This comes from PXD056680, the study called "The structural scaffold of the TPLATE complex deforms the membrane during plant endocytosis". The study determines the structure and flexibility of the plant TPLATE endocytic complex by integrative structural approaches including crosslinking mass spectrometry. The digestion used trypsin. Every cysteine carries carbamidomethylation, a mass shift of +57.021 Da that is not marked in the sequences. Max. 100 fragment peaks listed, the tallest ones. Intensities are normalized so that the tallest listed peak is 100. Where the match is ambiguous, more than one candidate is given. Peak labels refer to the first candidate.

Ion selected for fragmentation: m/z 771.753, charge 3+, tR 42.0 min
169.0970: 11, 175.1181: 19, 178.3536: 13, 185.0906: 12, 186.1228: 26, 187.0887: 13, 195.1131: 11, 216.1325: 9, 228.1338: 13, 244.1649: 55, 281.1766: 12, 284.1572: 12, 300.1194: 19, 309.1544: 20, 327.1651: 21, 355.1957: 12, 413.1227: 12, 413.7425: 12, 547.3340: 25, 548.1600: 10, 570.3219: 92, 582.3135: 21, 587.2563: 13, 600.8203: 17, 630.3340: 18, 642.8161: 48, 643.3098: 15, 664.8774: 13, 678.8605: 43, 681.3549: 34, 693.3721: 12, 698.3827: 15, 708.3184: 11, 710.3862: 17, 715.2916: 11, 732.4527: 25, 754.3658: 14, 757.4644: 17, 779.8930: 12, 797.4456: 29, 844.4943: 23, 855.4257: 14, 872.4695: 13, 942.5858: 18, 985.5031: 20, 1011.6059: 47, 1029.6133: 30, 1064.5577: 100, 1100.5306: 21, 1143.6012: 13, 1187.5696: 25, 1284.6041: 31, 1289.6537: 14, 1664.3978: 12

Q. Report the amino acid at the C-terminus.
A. Residue: lysine (K).

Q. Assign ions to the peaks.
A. 169.0970 b(2)-NH3, 185.0906 int(SP), 186.1228 b(2), 195.1131 int(PP), 228.1338 y(4)-H2O++, 244.1649 y(2), 300.1194 int(PSD), 309.1544 int(QPT-H2O), 327.1651 int(QPT), 355.1957 y(3)-NH3, 547.3340 int(PPRPV), 570.3219 y(5), 642.8161 y(12)++, 664.8774 b(13)++, 681.3549 y(6)-NH3, 693.3721 b(14)++, 698.3827 y(6), 732.4527 b(7), 797.4456 y(7), 872.4695 b(17)++, 942.5858 b(9), 985.5031 y(9), 1011.6059 b(10)-H2O, 1029.6133 b(10), 1064.5577 y(20)++, 1100.5306 y(10), 1187.5696 y(11), 1284.6041 y(12)

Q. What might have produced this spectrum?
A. GKPPRPVPLSPSDGMVQPTQPK (99%)